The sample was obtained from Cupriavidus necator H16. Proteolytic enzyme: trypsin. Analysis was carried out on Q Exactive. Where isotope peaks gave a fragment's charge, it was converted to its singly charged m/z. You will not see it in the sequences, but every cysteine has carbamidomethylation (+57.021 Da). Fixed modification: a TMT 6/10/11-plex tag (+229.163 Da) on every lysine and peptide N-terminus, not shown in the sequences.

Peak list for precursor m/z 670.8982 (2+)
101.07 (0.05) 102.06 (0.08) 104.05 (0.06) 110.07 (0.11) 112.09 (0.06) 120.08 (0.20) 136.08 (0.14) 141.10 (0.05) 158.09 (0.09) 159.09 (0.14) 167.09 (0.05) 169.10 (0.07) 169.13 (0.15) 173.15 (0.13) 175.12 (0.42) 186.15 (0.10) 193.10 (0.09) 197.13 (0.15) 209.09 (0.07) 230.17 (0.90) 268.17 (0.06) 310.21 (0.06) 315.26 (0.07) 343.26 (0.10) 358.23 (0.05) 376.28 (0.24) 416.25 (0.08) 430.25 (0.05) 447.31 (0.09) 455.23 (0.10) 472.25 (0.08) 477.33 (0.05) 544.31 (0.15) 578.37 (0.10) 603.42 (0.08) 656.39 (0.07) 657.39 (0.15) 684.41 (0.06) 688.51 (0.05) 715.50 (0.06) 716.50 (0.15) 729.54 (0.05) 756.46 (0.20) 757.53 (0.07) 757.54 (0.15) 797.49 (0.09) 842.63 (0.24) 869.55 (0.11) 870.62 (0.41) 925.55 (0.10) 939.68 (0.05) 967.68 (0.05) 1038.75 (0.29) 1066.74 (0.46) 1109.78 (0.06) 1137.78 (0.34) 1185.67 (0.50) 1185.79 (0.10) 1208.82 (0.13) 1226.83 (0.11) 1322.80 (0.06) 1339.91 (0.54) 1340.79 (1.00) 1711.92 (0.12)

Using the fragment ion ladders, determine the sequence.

The 2+ precursor at m/z 670.8982 corresponds to a neutral mass of 1339.782 Da.

Reading the y ions from the C-terminus, with water plus a proton (19.018) as the start:
y1 175.12: +156.10 = R
y? 472.25: +297.13 = a gap of unknown composition
y? 684.41: +212.16 = perhaps L/I + V (order unknown)
y? 797.49: +113.08 = L/I
y? 925.55: +128.06 = Q
The last y ion falls 415.24 short of MH+, which corresponds to W with the terminal +229.16

From the N-terminus, the b series, with one proton (1.007) as its origin:
b1 416.25: +415.24 = W with the terminal +229.16
b2 544.31: +128.06 = Q
b3 657.39: +113.08 = L/I
b4 756.46: +99.07 = V
b5 869.55: +113.09 = L/I

These steps get as far as WQLVL(297.13 Da)R, leaving the gaps open. Leu and Ile weigh the same, so both are written L.

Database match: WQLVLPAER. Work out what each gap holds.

PAE weighs 297.132, for the gap of 297.13.
Calculated mass 1339.782 Da; observed 1339.782 Da.

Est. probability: 99%
Ions assigned:
mz,ion
101.07,Imm-Q
102.06,Imm-E
112.09,Imm-R-NH3
158.09,y1-NH3
159.09,Imm-W
175.12,y1
230.17,intact tag
416.25,b1
455.23,y4-NH3
472.25,y4
544.31,b2
657.39,b3
684.41,y6
756.46,b4
797.49,y7
869.55,b5
925.55,y8
1340.79,precursor